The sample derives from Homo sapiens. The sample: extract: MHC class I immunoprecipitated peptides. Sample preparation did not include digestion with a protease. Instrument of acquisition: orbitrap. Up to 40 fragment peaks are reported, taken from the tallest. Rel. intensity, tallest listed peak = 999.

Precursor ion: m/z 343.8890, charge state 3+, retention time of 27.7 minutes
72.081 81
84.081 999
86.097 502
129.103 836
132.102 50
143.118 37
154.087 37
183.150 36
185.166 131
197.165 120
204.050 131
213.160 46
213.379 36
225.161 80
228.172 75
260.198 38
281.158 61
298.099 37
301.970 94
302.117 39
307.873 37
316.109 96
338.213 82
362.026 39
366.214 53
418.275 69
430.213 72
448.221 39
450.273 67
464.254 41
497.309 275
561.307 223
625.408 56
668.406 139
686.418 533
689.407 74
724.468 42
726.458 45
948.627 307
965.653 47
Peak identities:
ion	m/z
imm(V)	72.08
imm(K-NH3)	84.08
imm(L/I)	86.10
y1	132.10
b2-NH3	225.16
y2	260.20
y5^2	281.16
internal-PGM(+15.99)	302.12
precursor-NH3^3	338.21
internal-KPGM(+15.99)	430.21
y4	464.25
y5-CH4SO	497.31
y5	561.31
y6-CH4SO	625.41
y6	689.41
First choice: KIVKPGM(+15.99)KL
P(correct): 99%
Alternative assignments: nothing close
Molecular formula: C47H88N12O11S; Calculated mass: 1028.6416 Da; Precursor mass error: +3.4 ppm; Explained intensity: 46%; Bond coverage: 5 of 8; Organism: Homo sapiens; Precursor neutral mass: 1028.645 Da; Residues the ladder does not order: K1-V3, G6-M7